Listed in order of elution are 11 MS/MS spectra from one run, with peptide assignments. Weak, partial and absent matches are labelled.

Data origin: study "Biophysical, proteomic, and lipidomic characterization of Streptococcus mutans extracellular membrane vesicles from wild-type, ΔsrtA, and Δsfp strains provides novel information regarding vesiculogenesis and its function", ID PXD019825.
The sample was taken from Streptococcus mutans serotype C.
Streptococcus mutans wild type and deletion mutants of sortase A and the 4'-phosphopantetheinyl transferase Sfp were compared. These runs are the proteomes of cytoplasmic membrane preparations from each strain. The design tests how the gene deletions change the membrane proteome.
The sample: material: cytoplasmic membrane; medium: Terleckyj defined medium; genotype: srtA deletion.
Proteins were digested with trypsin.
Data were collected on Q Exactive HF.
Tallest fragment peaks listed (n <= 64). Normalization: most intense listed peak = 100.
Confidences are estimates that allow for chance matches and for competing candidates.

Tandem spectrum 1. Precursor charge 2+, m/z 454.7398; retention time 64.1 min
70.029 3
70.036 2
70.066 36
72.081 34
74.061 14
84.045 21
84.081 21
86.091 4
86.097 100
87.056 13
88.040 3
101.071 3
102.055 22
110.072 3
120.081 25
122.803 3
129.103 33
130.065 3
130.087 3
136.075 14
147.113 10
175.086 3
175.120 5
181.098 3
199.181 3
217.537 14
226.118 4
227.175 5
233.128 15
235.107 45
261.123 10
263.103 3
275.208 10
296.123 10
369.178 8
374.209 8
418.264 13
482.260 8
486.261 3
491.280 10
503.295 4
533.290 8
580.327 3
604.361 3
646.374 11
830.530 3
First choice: DFLDTGLK - 95%
Precursor mass error: -0.1 ppm
Share of listed intensity explained: 50%
Cleavages seen: 4 of 7
Measured neutral mass: 907.465 Da
Peak annotations:
70.029 3 ?
70.036 2 ?
70.066 36 ?
72.081 34 ?
74.061 14 Imm-T
84.045 21 ?
84.081 21 Imm-K-NH3
86.091 4 ?
86.097 100 Imm-L/I
87.056 13 ?
88.040 3 a1+
101.071 3 ?
102.055 22 ?
110.072 3 ?
120.081 25 Imm-F
122.803 3 ?
129.103 33 y1-H2O+
130.065 3 ?
130.087 3 y1-NH3+
136.075 14 ?
147.113 10 y1+
175.086 3 ?
175.120 5 ?
181.098 3 ?
199.181 3 ?
217.537 14 ?
226.118 4 ?
227.175 5 ?
233.128 15 ?
235.107 45 a2+
261.123 10 ?
263.103 3 b2+
275.208 10 ?
296.123 10 ?
369.178 8 ?
374.209 8 ?
418.264 13 y4+
482.260 8 ?
486.261 3 ?
491.280 10 ?
503.295 4 ?
533.290 8 y5+
580.327 3 ?
604.361 3 ?
646.374 11 y6+
830.530 3 ?

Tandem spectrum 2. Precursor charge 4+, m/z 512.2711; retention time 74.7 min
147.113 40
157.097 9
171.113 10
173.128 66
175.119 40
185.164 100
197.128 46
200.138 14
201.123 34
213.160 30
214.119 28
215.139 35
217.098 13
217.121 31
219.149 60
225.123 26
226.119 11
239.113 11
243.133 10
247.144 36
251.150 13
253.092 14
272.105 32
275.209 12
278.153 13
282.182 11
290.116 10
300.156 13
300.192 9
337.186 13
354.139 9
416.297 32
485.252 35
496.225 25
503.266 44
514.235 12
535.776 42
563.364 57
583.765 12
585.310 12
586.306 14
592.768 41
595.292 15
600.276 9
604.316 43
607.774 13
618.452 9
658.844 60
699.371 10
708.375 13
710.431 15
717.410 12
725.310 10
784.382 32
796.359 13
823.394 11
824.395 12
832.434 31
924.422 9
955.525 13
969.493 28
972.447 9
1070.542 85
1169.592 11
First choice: ELGMTVVFVTHDIEEAKK - 99%
Precursor mass error: +2.4 ppm
Share of listed intensity explained: 35%
Cleavages seen: 11 of 17
Measured neutral mass: 2045.055 Da
Peak annotations:
147.113 40 y1+
157.097 9 ?
171.113 10 ?
173.128 66 ?
175.119 40 ?
185.164 100 ?
197.128 46 ?
200.138 14 ?
201.123 34 ?
213.160 30 ?
214.119 28 ?
215.139 35 a2+
217.098 13 ?
217.121 31 ?
219.149 60 ?
225.123 26 b2-H2O+
226.119 11 ?
239.113 11 ?
243.133 10 b2+
247.144 36 ?
251.150 13 ?
253.092 14 ?
272.105 32 GMT-H2O internal
275.209 12 y2+
278.153 13 y7+++
282.182 11 TVV-H2O internal
290.116 10 GMT internal
300.156 13 b3+
300.192 9 TVV internal
337.186 13 ?
354.139 9 THD internal
416.297 32 ?
485.252 35 y8++
496.225 25 ?
503.266 44 ?
514.235 12 b5-H2O+
535.776 42 y9++
563.364 57 ?
583.765 12 ?
585.310 12 y10++
586.306 14 ?
592.768 41 ?
595.292 15 ?
600.276 9 ?
604.316 43 ?
607.774 13 ?
618.452 9 ?
658.844 60 y11++
699.371 10 y12-H2O++
708.375 13 y12++
710.431 15 ?
717.410 12 y6+
725.310 10 ?
784.382 32 ?
796.359 13 ?
823.394 11 ?
824.395 12 ?
832.434 31 y7+
924.422 9 ?
955.525 13 ?
969.493 28 y8+
972.447 9 ?
1070.542 85 y9+
1169.592 11 ?

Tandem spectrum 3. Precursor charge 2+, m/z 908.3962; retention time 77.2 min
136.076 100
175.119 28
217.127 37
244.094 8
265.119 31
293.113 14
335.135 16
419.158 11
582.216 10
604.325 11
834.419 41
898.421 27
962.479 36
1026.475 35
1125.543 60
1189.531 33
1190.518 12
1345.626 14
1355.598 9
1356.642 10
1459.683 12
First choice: YENGYYQFM[Oxidation]SGVWR - 90%
Precursor mass error: +3.1 ppm
Share of listed intensity explained: 77%
Cleavages seen: 6 of 13
Measured neutral mass: 1814.778 Da
Peak annotations:
136.076 100 Imm-Y
175.119 28 y1+
217.127 37 ?
244.094 8 EN internal
265.119 31 a2+
293.113 14 b2+
335.135 16 NGY internal
419.158 11 ?
582.216 10 ?
604.325 11 y5+
834.419 41 ?
898.421 27 y7+
962.479 36 y8-CH4SO+
1026.475 35 y8+
1125.543 60 y9-CH4SO+
1189.531 33 y9+
1190.518 12 ?
1345.626 14 y11-CH4SO+
1355.598 9 ?
1356.642 10 ?
1459.683 12 y12-CH4SO+

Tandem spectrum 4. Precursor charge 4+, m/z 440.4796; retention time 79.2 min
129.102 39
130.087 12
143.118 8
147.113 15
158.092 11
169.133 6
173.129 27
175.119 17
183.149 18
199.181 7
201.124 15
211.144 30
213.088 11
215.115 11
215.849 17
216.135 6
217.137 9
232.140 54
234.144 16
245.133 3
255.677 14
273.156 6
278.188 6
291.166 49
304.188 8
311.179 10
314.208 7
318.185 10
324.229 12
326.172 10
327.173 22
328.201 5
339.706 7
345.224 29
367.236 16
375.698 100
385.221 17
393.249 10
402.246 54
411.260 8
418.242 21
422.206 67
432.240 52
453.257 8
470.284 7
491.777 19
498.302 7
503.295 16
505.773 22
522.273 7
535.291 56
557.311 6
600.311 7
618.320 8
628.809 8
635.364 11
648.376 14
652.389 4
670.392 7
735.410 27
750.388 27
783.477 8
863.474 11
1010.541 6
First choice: LRDIHDLFMDTGLGR - 99%
Precursor mass error: +0.6 ppm
Share of listed intensity explained: 42%
Cleavages seen: 12 of 14
Measured neutral mass: 1757.889 Da
Peak annotations:
129.102 39 ?
130.087 12 ?
143.118 8 ?
147.113 15 ?
158.092 11 y1-NH3+
169.133 6 ?
173.129 27 ?
175.119 17 y1+
183.149 18 ?
199.181 7 ?
201.124 15 ?
211.144 30 ?
213.088 11 ?
215.115 11 y2-NH3+
215.849 17 ?
216.135 6 ?
217.137 9 ?
232.140 54 y2+
234.144 16 ?
245.133 3 ?
255.677 14 ?
273.156 6 ?
278.188 6 ?
291.166 49 ?
304.188 8 ?
311.179 10 ?
314.208 7 ?
318.185 10 b5++
324.229 12 ?
326.172 10 ?
327.173 22 ?
328.201 5 y3-NH3+
339.706 7 ?
345.224 29 y3+
367.236 16 ?
375.698 100 b6++
385.221 17 b3+
393.249 10 ?
402.246 54 y4+
411.260 8 ?
418.242 21 ?
422.206 67 ?
432.240 52 b7++
453.257 8 ?
470.284 7 ?
491.777 19 ?
498.302 7 b4+
503.295 16 y5+
505.773 22 b8++
522.273 7 ?
535.291 56 ?
557.311 6 ?
600.311 7 y6-H2O+
618.320 8 y6+
628.809 8 b10++
635.364 11 b5+
648.376 14 ?
652.389 4 ?
670.392 7 ?
735.410 27 ?
750.388 27 b6+
783.477 8 ?
863.474 11 b7+
1010.541 6 b8+
Probably mixed in: MKPLISIIMGSK, 3+, precursor 439.93. Ions: 147.113 (y1+); 234.144 (y2+); 291.166 (y3+); 422.206 (y4+); 535.291 (y5+); 648.376 (y6+); 670.392 (b6+); 735.410 (y7+); 783.477 (b7+)

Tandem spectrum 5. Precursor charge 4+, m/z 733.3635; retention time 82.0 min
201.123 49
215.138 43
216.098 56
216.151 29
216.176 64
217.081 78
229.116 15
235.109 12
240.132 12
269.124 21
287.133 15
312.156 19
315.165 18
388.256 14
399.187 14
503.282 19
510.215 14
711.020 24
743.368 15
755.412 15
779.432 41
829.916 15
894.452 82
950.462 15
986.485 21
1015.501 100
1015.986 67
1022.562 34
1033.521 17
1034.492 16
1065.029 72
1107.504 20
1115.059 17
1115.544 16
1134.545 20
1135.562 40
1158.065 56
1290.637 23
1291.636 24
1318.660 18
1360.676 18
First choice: ASQSEISVVNQEHEQEIKDYIDQIK - 90%
Precursor mass error: -1.9 ppm
Share of listed intensity explained: 38%
Cleavages seen: 11 of 24
Measured neutral mass: 2929.425 Da
Peak annotations:
201.123 49 ?
215.138 43 ?
216.098 56 ?
216.151 29 ?
216.176 64 ?
217.081 78 ?
229.116 15 ?
235.109 12 ?
240.132 12 ?
269.124 21 b3-H2O+
287.133 15 b3+
312.156 19 ?
315.165 18 ?
388.256 14 y3+
399.187 14 ?
503.282 19 y4+
510.215 14 ?
711.020 24 ?
743.368 15 y18+++
755.412 15 ?
779.432 41 y6+
829.916 15 y13++
894.452 82 y7+
950.462 15 ?
986.485 21 ?
1015.501 100 b10+
1015.986 67 ?
1022.562 34 y8+
1033.521 17 ?
1034.492 16 ?
1065.029 72 y17++
1107.504 20 ?
1115.059 17 ?
1115.544 16 ?
1134.545 20 ?
1135.562 40 ?
1158.065 56 b20++
1290.637 23 ?
1291.636 24 ?
1318.660 18 ?
1360.676 18 ?

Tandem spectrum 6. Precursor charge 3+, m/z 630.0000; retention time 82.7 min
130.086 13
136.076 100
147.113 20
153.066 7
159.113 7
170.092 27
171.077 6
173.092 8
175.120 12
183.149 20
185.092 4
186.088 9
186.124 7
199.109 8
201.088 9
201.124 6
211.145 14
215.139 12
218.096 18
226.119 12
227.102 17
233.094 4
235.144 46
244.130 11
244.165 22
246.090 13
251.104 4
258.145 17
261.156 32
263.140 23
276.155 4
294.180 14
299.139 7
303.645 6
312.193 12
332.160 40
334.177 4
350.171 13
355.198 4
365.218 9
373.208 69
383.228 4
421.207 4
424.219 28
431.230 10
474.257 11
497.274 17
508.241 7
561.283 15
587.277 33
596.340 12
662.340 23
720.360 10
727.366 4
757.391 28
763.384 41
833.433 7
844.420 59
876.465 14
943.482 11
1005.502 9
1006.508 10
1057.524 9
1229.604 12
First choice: VYSVPLTANVSGIYYNK - 99%
Precursor mass error: +0.2 ppm
Share of listed intensity explained: 60%
Cleavages seen: 11 of 16
Measured neutral mass: 1886.978 Da
Peak annotations:
130.086 13 y1-NH3+
136.076 100 Imm-Y
147.113 20 y1+
153.066 7 ?
159.113 7 ?
170.092 27 ?
171.077 6 ?
173.092 8 TA internal
175.120 12 ?
183.149 20 PL-CO internal
185.092 4 ?
186.088 9 AN internal
186.124 7 ?
199.109 8 ?
201.088 9 ?
201.124 6 ?
211.145 14 PL internal
215.139 12 LT internal
218.096 18 ?
226.119 12 ?
227.102 17 ?
233.094 4 YS-H2O internal
235.144 46 a2+
244.130 11 y2-NH3+
244.165 22 ?
246.090 13 ?
251.104 4 YS internal
258.145 17 SGI internal
261.156 32 y2+
263.140 23 b2+
276.155 4 ?
294.180 14 PLT-H2O internal
299.139 7 ?
303.645 6 ?
312.193 12 PLT internal
332.160 40 b3-H2O+
334.177 4 GIY internal
350.171 13 b3+
355.198 4 ?
365.218 9 ?
373.208 69 ?
383.228 4 PLTA internal
421.207 4 SGIY internal
424.219 28 y3+
431.230 10 b4-H2O+
474.257 11 ?
497.274 17 PLTAN internal
508.241 7 ?
561.283 15 ?
587.277 33 y4+
596.340 12 PLTANV internal
662.340 23 ?
720.360 10 ?
727.366 4 ?
757.391 28 y6+
763.384 41 ?
833.433 7 ?
844.420 59 y7+
876.465 14 ?
943.482 11 y8+
1005.502 9 ?
1006.508 10 ?
1057.524 9 y9+
1229.604 12 y11+
Probably mixed in: NMTSLDFAEITTSTPEK, 3+, precursor 628.97. Ions: 246.090 (b2+); 276.155 (y2+); 373.208 (y3+); 474.257 (y4+); 561.283 (y5+); 662.340 (y6+); 763.384 (y7+); 876.465 (y8+)

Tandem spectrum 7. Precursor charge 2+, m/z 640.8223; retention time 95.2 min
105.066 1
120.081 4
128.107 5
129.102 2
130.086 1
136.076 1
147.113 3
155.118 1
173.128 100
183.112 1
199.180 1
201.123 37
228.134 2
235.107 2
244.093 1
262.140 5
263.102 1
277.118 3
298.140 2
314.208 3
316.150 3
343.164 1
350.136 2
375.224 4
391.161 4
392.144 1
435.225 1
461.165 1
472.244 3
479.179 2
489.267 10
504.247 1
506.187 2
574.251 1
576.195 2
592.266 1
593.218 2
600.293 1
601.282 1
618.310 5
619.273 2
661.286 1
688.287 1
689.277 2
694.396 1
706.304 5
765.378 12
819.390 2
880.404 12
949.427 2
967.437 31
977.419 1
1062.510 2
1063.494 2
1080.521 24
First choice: SILSDFENLDK - 99%
Precursor mass error: +0.4 ppm
Share of listed intensity explained: 89%
Cleavages seen: 9 of 10
Measured neutral mass: 1279.630 Da
Peak annotations:
105.066 1 ?
120.081 4 Imm-F
128.107 5 ?
129.102 2 y1-H2O+
130.086 1 y1-NH3+
136.076 1 ?
147.113 3 y1+
155.118 1 ?
173.128 100 a2+
183.112 1 b2-H2O+
199.180 1 ?
201.123 37 b2+
228.134 2 NL internal
235.107 2 DF-CO internal
244.093 1 EN internal
262.140 5 y2+
263.102 1 DF internal
277.118 3 FE internal
298.140 2 LSD-H2O internal
314.208 3 b3+
316.150 3 LSD internal
343.164 1 NLD internal
350.136 2 SDF internal
375.224 4 y3+
391.161 4 FEN internal
392.144 1 DFE internal
435.225 1 ?
461.165 1 ?
472.244 3 y4-NH3+
479.179 2 SDFE internal
489.267 10 y4+
504.247 1 FENL internal
506.187 2 DFEN internal
574.251 1 ?
576.195 2 ?
592.266 1 ?
593.218 2 ?
600.293 1 y5-H2O+
601.282 1 y5-NH3+
618.310 5 y5+
619.273 2 ?
661.286 1 ?
688.287 1 ?
689.277 2 ?
694.396 1 ?
706.304 5 ?
765.378 12 y6+
819.390 2 ?
880.404 12 y7+
949.427 2 y8-H2O+
967.437 31 y8+
977.419 1 ?
1062.510 2 y9-H2O+
1063.494 2 y9-NH3+
1080.521 24 y9+

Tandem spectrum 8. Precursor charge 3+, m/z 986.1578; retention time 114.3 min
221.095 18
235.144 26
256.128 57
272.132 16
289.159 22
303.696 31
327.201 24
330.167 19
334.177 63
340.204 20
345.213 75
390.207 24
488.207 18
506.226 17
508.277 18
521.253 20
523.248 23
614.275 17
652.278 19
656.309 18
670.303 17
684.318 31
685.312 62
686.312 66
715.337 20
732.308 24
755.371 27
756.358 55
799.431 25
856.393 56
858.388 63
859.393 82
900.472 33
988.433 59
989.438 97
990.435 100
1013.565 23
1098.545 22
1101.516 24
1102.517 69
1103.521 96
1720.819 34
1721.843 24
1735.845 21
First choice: LGYVSLEFAQQSNDDYLLTYKYPTK - 90%
Precursor mass error: -0.9 ppm
Share of listed intensity explained: 18%
Cleavages seen: 7 of 24
Measured neutral mass: 2955.452 Da
Peak annotations:
221.095 18 ?
235.144 26 ?
256.128 57 ?
272.132 16 ?
289.159 22 ?
303.696 31 ?
327.201 24 y3-H2O+
330.167 19 ?
334.177 63 b3+
340.204 20 ?
345.213 75 y3+
390.207 24 ?
488.207 18 ?
506.226 17 ?
508.277 18 y4+
521.253 20 ?
523.248 23 ?
614.275 17 ?
652.278 19 ?
656.309 18 ?
670.303 17 ?
684.318 31 ?
685.312 62 ?
686.312 66 ?
715.337 20 ?
732.308 24 ?
755.371 27 ?
756.358 55 ?
799.431 25 y6+
856.393 56 ?
858.388 63 ?
859.393 82 ?
900.472 33 y7+
988.433 59 ?
989.438 97 ?
990.435 100 ?
1013.565 23 y8+
1098.545 22 ?
1101.516 24 ?
1102.517 69 ?
1103.521 96 ?
1720.819 34 y14+
1721.843 24 ?
1735.845 21 ?

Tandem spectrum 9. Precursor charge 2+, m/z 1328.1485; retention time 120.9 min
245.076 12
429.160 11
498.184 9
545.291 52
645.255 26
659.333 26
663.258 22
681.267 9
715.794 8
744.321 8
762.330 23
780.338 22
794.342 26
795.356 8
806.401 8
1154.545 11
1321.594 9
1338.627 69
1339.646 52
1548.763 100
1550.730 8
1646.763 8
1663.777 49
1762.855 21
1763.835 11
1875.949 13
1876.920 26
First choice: DETTSFVLVDPLPSGYQFNPEATK - 90%
Precursor mass error: +2.7 ppm
Share of listed intensity explained: 72%
Cleavages seen: 11 of 23
Measured neutral mass: 2654.282 Da
Peak annotations:
245.076 12 b2+
429.160 11 b4-H2O+
498.184 9 ?
545.291 52 y5+
645.255 26 ?
659.333 26 y6+
663.258 22 b6-H2O+
681.267 9 b6+
715.794 8 ?
744.321 8 ?
762.330 23 b7-H2O+
780.338 22 b7+
794.342 26 ?
795.356 8 ?
806.401 8 y7+
1154.545 11 y10+
1321.594 9 y12-NH3+
1338.627 69 y12+
1339.646 52 ?
1548.763 100 y14+
1550.730 8 ?
1646.763 8 y15-NH3+
1663.777 49 y15+
1762.855 21 y16+
1763.835 11 ?
1875.949 13 y17+
1876.920 26 ?

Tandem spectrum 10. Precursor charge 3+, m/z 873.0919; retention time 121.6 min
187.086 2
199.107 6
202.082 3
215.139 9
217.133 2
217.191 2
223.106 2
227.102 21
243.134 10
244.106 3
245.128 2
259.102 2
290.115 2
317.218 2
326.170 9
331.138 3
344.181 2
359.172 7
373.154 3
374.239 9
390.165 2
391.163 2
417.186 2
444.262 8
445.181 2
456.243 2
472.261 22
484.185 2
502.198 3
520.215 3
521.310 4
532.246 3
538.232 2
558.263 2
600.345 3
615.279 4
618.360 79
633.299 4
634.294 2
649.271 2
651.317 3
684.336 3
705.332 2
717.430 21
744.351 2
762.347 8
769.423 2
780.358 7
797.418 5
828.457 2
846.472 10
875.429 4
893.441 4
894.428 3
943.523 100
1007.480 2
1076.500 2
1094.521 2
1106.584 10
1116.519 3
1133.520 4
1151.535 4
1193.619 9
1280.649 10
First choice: IETGMTFINSGWSSYPEVPFGGIK - 99%
Precursor mass error: -1.2 ppm
Share of listed intensity explained: 86%
Cleavages seen: 18 of 23
Measured neutral mass: 2616.254 Da
Peak annotations:
187.086 2 ?
199.107 6 PE-CO internal
202.082 3 NS internal
215.139 9 a2+
217.133 2 PF-CO internal
217.191 2 ?
223.106 2 ?
227.102 21 PE internal
243.134 10 b2+
244.106 3 GW internal
245.128 2 PF internal
259.102 2 NSG internal
290.115 2 TGM internal
317.218 2 y3+
326.170 9 b3-H2O+
331.138 3 SGW internal
344.181 2 b3+
359.172 7 PFGG internal
373.154 3 ?
374.239 9 y4+
390.165 2 YPE internal
391.163 2 TGMT internal
417.186 2 ?
444.262 8 ?
445.181 2 NSGW internal
456.243 2 ?
472.261 22 y9++
484.185 2 ?
502.198 3 ?
520.215 3 ?
521.310 4 y5+
532.246 3 b5+
538.232 2 ?
558.263 2 ?
600.345 3 ?
615.279 4 b6-H2O+
618.360 79 y6+
633.299 4 ?
634.294 2 ?
649.271 2 ?
651.317 3 ?
684.336 3 ?
705.332 2 ?
717.430 21 y7+
744.351 2 ?
762.347 8 b7-H2O+
769.423 2 ?
780.358 7 b7+
797.418 5 ?
828.457 2 y8-H2O+
846.472 10 y8+
875.429 4 b8-H2O+
893.441 4 b8+
894.428 3 ?
943.523 100 y9+
1007.480 2 b9+
1076.500 2 b10-H2O+
1094.521 2 b10+
1106.584 10 y10+
1116.519 3 ?
1133.520 4 b11-H2O+
1151.535 4 b11+
1193.619 9 y11+
1280.649 10 y12+

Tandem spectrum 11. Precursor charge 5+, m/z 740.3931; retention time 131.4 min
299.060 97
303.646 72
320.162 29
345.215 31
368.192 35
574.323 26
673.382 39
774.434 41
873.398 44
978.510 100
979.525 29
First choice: YVGLDGAVIGIDKFGASAPAAQVIENYGFTVDNVVK - 60%
Measured neutral mass: 3696.929 Da
Peak annotations:
299.060 97 ?
303.646 72 ?
320.162 29 b3+
345.215 31 ?
368.192 35 PAAQ internal
574.323 26 y5+
673.382 39 y6+
774.434 41 y7+
873.398 44 ?
978.510 100 y9+
979.525 29 ?